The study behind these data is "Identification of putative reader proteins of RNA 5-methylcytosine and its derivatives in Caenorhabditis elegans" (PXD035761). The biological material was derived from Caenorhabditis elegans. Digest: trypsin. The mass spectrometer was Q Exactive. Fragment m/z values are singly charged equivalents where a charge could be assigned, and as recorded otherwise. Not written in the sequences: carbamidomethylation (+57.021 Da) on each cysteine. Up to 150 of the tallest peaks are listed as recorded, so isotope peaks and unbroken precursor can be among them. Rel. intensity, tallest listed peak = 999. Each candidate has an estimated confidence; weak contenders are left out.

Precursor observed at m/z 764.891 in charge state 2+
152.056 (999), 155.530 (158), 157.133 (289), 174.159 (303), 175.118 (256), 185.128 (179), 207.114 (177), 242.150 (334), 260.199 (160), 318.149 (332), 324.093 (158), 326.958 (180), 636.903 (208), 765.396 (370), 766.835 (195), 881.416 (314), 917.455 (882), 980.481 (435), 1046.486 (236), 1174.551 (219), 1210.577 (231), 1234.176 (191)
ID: LAGLQEGWEELQR
Match confidence: almost certain
Modified residues: none | Matched intensity: 35% | Bonds covered: 6 of 12 | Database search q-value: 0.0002 | Protein match: Spectrin beta chain (unc-70, E0AHA7) | Location: 1203-1215 | Protein's organism: Caenorhabditis elegans | Residues the ladder does not order: L1-A2, G7-Q12
Ions assigned: 175.118: y1, 917.455: y7, 1046.486: y8, 1174.551: y9, 185.128: b2, 242.150: b3, 157.133: a2